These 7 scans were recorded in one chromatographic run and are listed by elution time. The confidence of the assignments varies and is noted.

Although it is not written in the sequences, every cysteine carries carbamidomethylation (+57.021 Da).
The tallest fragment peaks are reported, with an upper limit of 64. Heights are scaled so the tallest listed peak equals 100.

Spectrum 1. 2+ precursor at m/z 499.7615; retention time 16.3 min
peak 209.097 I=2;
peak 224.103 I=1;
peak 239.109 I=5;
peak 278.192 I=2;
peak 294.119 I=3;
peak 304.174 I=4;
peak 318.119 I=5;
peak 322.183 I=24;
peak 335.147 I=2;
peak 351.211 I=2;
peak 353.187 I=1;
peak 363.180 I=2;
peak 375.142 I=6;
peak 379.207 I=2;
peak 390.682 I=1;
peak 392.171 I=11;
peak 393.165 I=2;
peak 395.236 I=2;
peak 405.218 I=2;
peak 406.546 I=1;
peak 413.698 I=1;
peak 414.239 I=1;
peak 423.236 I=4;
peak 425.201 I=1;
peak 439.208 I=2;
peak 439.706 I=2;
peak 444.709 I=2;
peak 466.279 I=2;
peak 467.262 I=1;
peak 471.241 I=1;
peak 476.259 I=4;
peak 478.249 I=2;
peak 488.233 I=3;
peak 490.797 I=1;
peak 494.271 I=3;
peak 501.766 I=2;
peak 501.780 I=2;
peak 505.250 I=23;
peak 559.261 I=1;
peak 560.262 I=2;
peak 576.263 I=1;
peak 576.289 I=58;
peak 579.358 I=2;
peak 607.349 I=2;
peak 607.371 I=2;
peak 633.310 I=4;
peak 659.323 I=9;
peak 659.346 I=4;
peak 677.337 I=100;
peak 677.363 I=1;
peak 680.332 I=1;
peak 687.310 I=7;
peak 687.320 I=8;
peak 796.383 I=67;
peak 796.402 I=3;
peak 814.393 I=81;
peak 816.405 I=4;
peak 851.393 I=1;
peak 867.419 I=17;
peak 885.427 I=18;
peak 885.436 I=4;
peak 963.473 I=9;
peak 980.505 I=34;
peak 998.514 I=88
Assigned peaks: 335.15 -> y(2), 392.17 -> y(3), 505.25 -> y(4), 576.29 -> y(5), 677.34 -> y(6), 814.39 -> y(7), 885.44 -> y(8), 322.18 -> b(3), 423.24 -> b(4), 494.27 -> b(5), 607.35 -> b(6), 318.12 -> y(2)-NH3, 375.14 -> y(3)-NH3, 488.23 -> y(4)-NH3, 559.26 -> y(5)-NH3, 659.32 -> y(6)-H2O, 796.38 -> y(7)-H2O, 867.42 -> y(8)-H2O, 304.17 -> b(3)-H2O, 405.22 -> b(4)-H2O, 476.26 -> b(5)-H2O, 395.24 -> a(4), 579.36 -> a(6), 998.51 -> prec
Possible peptides:
* LAHTALGCR (confidence 99%)
Calculated mass: 997.5127 Da; Protein match: D-alanine--D-alanine ligase (ddl, Q9A5A9); Specificity: one end was not made by the enzyme; Residues the ladder does not order: C8-R9

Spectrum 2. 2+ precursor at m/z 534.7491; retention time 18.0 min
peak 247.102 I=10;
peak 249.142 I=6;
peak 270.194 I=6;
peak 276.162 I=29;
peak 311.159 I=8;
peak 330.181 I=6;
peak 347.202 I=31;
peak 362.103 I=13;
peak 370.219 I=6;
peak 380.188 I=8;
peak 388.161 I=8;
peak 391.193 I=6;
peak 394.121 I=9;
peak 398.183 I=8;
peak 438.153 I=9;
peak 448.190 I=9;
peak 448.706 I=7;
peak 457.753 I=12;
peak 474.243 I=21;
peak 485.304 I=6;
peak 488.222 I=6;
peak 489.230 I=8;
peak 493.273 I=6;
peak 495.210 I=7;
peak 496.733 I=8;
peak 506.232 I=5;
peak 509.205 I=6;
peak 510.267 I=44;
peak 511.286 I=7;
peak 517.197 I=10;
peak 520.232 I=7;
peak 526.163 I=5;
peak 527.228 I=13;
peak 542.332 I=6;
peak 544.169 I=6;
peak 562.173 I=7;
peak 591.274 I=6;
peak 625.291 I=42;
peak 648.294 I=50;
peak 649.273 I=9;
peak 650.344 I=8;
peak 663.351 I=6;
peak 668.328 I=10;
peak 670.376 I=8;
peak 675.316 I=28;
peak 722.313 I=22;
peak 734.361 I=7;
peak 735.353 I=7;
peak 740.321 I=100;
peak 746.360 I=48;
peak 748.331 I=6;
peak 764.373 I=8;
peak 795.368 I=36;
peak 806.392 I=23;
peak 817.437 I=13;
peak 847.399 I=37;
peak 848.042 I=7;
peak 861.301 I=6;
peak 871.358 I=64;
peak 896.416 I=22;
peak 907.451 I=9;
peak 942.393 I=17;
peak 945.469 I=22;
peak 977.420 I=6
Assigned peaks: 391.19 -> y(3), 520.23 -> y(4), 591.27 -> y(5), 648.29 -> y(6), 795.37 -> y(7), 398.18 -> y(7)++, 896.42 -> y(8), 448.71 -> y(8)++
Possible peptides:
* TATFGAESER (confidence 90%)
Calculated mass: 1067.4884 Da; Protein match: Vitamin B12 receptor (CCNA_01826, A0A0H3C7I0); Specificity: one end was not made by the enzyme; Residues the ladder does not order: T1-A2, S8-R10

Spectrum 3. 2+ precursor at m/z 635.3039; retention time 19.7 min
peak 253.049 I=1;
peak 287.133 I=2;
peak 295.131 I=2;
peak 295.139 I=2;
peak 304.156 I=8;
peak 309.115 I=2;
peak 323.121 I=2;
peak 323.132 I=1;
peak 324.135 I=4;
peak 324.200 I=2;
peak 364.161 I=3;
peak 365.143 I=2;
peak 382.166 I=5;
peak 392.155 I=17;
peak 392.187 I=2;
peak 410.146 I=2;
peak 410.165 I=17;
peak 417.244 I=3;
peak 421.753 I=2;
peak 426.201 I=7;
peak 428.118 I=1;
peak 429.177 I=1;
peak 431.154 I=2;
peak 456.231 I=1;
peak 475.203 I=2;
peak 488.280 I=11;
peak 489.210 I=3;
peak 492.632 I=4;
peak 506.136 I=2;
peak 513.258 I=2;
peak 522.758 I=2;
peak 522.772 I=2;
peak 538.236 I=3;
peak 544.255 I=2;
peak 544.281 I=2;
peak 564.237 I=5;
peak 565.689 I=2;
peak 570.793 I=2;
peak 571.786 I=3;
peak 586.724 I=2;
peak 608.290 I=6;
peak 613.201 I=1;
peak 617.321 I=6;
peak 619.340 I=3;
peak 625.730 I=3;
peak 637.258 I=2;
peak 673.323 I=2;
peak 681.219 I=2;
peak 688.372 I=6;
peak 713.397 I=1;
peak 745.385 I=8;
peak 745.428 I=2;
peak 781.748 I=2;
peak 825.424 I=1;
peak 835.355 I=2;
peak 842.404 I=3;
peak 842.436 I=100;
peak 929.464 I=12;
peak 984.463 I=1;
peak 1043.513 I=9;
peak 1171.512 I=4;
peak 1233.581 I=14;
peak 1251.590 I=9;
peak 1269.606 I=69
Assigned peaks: 304.16 -> y(2), 417.24 -> y(3), 488.28 -> y(4), 617.32 -> y(5), 688.37 -> y(6), 745.39 -> y(7), 842.44 -> y(8), 929.46 -> y(9), 1043.51 -> y(11), 570.79 -> y(12)++, 287.13 -> y(2)-NH3, 825.42 -> y(8)-NH3, 456.23 -> y(9)-H2O++, 513.26 -> y(11)-H2O++, 323.13 -> b(4)-H2O, 410.17 -> b(5)-H2O, 564.24 -> b(7)-H2O, 835.36 -> b(10)-H2O, 1269.61 -> prec
Possible peptides:
* EPGGSPGAEAIRE (confidence 99%)
Calculated mass: 1268.5997 Da; Protein match: Thymidylate kinase (tmk, Q9RQJ9); Specificity: one end was not made by the enzyme; Residues the ladder does not order: R12-E13

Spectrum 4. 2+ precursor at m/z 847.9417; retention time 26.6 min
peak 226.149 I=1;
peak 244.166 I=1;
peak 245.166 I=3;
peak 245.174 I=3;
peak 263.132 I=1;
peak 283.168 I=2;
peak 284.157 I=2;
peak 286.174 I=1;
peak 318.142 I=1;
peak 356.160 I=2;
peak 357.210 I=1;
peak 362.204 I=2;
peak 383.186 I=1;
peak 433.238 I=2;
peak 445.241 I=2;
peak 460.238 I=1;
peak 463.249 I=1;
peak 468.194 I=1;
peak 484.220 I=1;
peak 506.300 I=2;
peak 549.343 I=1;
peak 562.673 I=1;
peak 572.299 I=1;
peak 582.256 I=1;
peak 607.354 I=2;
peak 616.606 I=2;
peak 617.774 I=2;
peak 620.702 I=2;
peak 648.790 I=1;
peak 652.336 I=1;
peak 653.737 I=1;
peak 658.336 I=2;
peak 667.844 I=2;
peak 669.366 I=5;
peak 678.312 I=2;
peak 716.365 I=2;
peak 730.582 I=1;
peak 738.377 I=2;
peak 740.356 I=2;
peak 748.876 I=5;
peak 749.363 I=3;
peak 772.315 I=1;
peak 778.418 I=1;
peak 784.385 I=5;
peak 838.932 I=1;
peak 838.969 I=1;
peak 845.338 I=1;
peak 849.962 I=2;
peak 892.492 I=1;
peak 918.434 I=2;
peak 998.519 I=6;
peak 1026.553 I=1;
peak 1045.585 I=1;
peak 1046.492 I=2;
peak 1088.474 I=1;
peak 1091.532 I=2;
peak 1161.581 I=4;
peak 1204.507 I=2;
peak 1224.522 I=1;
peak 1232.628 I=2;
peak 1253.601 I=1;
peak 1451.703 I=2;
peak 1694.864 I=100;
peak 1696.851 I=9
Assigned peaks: 244.17 -> y(2), 669.37 -> y(6), 784.39 -> y(7), 998.52 -> y(9), 1161.58 -> y(10), 1232.63 -> y(11), 748.88 -> y(13)++, 362.20 -> b(3), 463.25 -> b(4), 1451.70 -> b(13), 652.34 -> y(6)-NH3, 572.30 -> y(10)-H2O++, 658.34 -> y(12)-H2O++, 740.36 -> y(13)-NH3++, 445.24 -> b(4)-H2O, 838.93 -> prec-H2O++, 1694.86 -> prec
Possible peptides:
* VVYTAYTLDGPRDPK (confidence 99%)
Calculated mass: 1693.8675 Da; Protein match: Carboxypeptidase S1 (CCNA_03531, A0A0H3CDB9); Specificity: one end was not made by the enzyme; Residues the ladder does not order: T7-L8, G10-D13, P14-K15

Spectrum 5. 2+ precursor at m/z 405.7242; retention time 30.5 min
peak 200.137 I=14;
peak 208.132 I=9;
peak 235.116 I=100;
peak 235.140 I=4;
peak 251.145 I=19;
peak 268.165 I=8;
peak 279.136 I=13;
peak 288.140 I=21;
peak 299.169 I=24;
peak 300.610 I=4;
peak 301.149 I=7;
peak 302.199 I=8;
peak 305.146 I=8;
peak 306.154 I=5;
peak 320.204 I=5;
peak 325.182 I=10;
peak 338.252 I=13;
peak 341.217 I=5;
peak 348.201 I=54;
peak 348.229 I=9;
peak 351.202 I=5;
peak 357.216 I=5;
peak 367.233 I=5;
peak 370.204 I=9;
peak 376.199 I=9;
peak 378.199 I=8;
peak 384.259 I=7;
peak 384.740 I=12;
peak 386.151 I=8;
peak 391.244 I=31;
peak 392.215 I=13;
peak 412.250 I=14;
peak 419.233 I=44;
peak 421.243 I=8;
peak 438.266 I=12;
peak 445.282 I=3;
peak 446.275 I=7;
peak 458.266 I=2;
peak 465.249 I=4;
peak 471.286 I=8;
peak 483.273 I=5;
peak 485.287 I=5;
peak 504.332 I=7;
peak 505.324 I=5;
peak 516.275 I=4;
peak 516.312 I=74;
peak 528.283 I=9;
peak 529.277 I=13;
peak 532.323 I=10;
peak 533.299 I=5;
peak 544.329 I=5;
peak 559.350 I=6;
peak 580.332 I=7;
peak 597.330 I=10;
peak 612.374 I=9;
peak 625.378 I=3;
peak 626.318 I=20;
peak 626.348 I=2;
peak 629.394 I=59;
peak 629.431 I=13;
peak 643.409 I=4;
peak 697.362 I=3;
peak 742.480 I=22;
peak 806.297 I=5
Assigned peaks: 279.14 -> y(2), 392.22 -> y(3), 529.28 -> y(4), 626.32 -> y(5), 697.36 -> y(6), 419.23 -> b(4), 532.32 -> b(5), 391.24 -> a(4)
Possible peptides:
* LAPHLPY (confidence 75%)

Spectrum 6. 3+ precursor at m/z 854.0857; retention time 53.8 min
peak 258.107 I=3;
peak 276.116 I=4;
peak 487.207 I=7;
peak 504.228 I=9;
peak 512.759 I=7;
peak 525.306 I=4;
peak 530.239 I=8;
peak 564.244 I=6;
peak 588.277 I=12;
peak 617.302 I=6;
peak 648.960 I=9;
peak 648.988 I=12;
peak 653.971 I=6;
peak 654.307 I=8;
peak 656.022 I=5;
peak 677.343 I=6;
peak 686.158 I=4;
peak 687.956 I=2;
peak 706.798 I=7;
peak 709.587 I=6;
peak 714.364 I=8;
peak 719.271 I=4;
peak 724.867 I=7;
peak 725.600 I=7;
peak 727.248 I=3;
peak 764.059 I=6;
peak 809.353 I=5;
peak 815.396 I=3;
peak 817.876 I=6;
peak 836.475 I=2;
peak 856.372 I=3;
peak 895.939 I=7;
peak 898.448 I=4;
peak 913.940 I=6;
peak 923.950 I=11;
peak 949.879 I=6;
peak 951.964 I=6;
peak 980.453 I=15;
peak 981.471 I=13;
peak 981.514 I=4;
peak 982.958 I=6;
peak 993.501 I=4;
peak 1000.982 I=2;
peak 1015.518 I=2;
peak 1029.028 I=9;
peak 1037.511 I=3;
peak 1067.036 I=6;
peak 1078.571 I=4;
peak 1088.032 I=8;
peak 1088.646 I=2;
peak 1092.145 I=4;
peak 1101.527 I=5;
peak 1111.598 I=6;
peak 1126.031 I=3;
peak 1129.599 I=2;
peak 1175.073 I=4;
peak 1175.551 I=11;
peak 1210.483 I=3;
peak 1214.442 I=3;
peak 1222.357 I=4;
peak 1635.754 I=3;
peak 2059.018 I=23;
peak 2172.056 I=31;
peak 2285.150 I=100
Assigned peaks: 276.12 -> y(2), 504.23 -> y(4), 617.30 -> y(5), 714.36 -> y(6), 895.94 -> y(17)++, 1126.03 -> y(21)++, 923.95 -> b(18)++, 1029.03 -> b(20)++, 2172.06 -> b(21), 2285.15 -> b(22), 258.11 -> y(2)-H2O, 487.21 -> y(4)-NH3
Possible peptides:
* VLPTPMMNIINGGAHADNPIDIQE (confidence 80%)

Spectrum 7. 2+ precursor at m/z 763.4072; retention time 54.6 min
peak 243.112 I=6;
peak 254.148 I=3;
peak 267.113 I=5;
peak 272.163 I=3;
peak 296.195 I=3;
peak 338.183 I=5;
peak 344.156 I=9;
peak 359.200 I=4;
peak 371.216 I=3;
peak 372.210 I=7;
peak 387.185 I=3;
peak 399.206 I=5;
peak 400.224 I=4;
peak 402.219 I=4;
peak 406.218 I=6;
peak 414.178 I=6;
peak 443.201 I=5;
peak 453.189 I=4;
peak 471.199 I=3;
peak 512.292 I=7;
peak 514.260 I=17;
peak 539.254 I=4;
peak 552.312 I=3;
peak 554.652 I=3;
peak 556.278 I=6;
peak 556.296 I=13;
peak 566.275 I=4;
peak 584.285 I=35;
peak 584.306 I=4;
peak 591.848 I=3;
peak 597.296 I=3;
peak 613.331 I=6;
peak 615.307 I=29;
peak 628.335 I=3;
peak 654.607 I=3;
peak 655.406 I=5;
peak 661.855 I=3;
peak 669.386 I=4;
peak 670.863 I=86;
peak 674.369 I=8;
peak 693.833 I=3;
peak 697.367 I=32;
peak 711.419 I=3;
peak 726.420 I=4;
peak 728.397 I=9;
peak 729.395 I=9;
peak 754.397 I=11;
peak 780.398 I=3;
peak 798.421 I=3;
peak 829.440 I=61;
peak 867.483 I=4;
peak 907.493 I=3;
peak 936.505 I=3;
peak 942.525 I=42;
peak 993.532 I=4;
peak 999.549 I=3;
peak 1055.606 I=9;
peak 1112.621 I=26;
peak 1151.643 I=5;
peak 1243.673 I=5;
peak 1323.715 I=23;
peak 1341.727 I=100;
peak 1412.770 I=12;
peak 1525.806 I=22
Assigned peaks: 243.11 -> y(2), 344.16 -> y(3), 514.26 -> y(5), 615.31 -> y(6), 728.40 -> y(7), 829.44 -> y(8), 942.53 -> y(9), 1055.61 -> y(10), 1112.62 -> y(11), 1243.67 -> y(12), 670.86 -> y(13)++, 414.18 -> b(5), 471.20 -> b(6), 584.29 -> b(7), 697.37 -> b(8), 798.42 -> b(9), 597.30 -> y(6)-H2O, 406.22 -> y(8)-H2O++, 613.33 -> y(12)-H2O++, 661.86 -> y(13)-H2O++, 453.19 -> b(6)-H2O, 566.28 -> b(7)-H2O, 780.40 -> b(9)-H2O, 754.40 -> prec-H2O++, 1525.81 -> prec, 399.21 -> int. PMGL, 512.29 -> int. PMGLL
Possible peptides:
* GGAPMGLLTLTGLTSH (confidence 99%)
Calculated mass: 1524.7970 Da; Protein match: Acetyltransferase (CCNA_01531, A0A0H3C9M8); Specificity: one end was not made by the enzyme; Residues the ladder does not order: G1-A3, G12-L13, S15-H16

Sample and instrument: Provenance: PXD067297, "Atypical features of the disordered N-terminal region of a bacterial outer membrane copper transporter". Source organism: Caulobacter vibrioides NA1000. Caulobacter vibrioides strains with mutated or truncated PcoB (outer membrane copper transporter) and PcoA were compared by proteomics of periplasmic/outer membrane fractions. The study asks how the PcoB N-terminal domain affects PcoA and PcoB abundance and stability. The sample: strain: NA1000; medium: PYE. Enzymatic digestion was performed using trypsin. Mass spectrometer used: timsTOF Pro.